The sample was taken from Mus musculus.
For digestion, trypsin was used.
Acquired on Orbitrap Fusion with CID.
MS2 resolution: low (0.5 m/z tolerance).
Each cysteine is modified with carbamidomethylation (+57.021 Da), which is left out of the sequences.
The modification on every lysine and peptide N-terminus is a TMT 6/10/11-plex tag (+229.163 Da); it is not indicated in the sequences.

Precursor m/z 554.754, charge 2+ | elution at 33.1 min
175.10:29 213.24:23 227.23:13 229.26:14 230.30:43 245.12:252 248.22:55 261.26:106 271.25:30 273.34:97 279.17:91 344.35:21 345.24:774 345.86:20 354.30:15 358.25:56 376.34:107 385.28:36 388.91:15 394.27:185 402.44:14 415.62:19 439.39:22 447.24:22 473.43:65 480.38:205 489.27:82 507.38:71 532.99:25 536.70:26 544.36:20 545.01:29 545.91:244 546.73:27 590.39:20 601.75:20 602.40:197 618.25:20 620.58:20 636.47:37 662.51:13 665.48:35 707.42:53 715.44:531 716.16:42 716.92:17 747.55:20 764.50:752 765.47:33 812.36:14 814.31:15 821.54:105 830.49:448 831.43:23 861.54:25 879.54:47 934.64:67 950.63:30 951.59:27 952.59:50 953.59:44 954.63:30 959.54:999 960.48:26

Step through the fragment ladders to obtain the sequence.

With m/z 554.754 and charge 2+, the precursor has a neutral mass of 1107.493 Da.

Stepping through the y ions from the C-terminus, beginning from water plus a proton (19.018):
y2 279.17: +260.15 = a gap that could be E + M, or F + L/I, or L/I + M(+15.99), or P + Y
y3 394.27: +115.10 = D
y4 507.38: +113.11 = L/I
y5 636.47: +129.09 = E
Final y -> MH+: 472.03 = a gap that could be D + Q, or E + N, or G + W, or R + S, after taking off the terminal +229.16

b series read N-terminus first; origin at a proton (1.007):
b1 344.35: +343.34 = N with the terminal +229.16
b2 473.43: +129.08 = E
b3 602.40: +128.97 = E
b4 715.44: +113.04 = L/I
b5 830.49: +115.05 = D
b6 959.54: +129.05 = E
From the end of the b ladder to the whole peptide (MH+, less water): 130.95 = M

Matched to NEEIDEM, 1107.496 Da calc. The masses do not tell L from I, so that choice is not read from the ladders.

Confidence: confident
Matched peaks:
959.54: b6
715.44: b4
830.49: b5
545.91: parent-H2O^2+
602.40: b3
394.27: y3
261.26: y2-H2O
279.17: y2
489.27: y4-H2O
507.38: y4
473.43: b2
636.47: y5
960.48: b6 13C
831.43: b5 13C
344.35: b1